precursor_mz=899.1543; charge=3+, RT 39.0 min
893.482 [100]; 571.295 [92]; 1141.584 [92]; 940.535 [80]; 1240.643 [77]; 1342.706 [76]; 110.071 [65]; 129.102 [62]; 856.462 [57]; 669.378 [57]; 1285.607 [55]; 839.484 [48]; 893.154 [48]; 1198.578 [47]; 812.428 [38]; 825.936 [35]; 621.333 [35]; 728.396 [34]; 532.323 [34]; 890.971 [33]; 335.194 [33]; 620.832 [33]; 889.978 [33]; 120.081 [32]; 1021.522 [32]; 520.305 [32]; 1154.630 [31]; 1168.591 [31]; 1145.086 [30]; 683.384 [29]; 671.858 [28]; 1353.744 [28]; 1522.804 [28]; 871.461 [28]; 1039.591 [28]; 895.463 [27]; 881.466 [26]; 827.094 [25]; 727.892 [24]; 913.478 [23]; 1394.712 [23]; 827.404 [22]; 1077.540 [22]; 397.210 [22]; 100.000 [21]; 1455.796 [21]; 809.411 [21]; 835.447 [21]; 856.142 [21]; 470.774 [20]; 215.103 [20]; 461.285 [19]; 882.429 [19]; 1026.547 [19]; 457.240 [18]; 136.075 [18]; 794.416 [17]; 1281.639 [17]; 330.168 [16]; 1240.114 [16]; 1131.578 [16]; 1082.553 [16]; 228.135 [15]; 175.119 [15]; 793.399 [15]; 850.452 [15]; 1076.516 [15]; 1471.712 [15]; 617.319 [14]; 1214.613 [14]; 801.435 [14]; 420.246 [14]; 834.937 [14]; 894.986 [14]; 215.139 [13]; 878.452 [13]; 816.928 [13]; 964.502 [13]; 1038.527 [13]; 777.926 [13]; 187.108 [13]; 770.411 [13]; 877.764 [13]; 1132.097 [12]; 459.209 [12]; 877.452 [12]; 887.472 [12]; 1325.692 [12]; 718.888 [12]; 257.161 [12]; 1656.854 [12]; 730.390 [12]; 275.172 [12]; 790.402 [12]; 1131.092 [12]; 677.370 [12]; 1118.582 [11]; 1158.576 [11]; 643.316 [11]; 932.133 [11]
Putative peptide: ELRNAVETLDVITSDVTGIHATGRK, probability 0.99
Chemical formula: C114H195N35O40
Calculated mass: 2694.4301 Da
Bond coverage: 17 of 24
Fragment ions:
imm. H: 110.071
y1-H2O: 129.102
internal-DV-CO: 187.108
internal-DV: 215.103
a2: 215.139
internal-VET: 330.168
y6++: 335.194
y8++: 420.246
b8++: 457.240
internal-ETLD: 459.209
y4: 461.285
y9++: 470.774
y10++: 520.305
y5: 532.323
b10++: 571.295
b11++: 620.832
y12++: 621.333
y6: 669.378
y13++: 671.858
b12++: 677.370
b6: 683.384
b13-H2O++: 718.888
b13++: 727.892
y14++: 728.396
y15++: 777.926
b7-H2O: 794.416
b7: 812.428
y16++: 835.447
y8: 839.484
y24+++: 856.142
b16++: 878.452
parent-H2O+++: 893.154
parent-NH3+++: 893.482
b8-H2O: 895.463
b8: 913.478
y9: 940.535
b9: 1026.547
y10: 1039.591
b20++: 1082.553
b10: 1141.584
y11: 1154.630
b22++: 1168.591
b11: 1240.643
y13-NH3: 1325.692
y13: 1342.706
b12: 1353.744
y14: 1455.796
b15: 1656.854

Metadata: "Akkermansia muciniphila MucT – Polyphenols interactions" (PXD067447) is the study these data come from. The specimen is from Akkermansia muciniphila ATCC BAA-835. The sample: strain: MucT (ATCC BAA-835); material: cells; medium: basal medium; treatment: vehicle control; time: 12 h. Proteolysis: trypsin. Instrument: Orbitrap Exploris 480, HCD.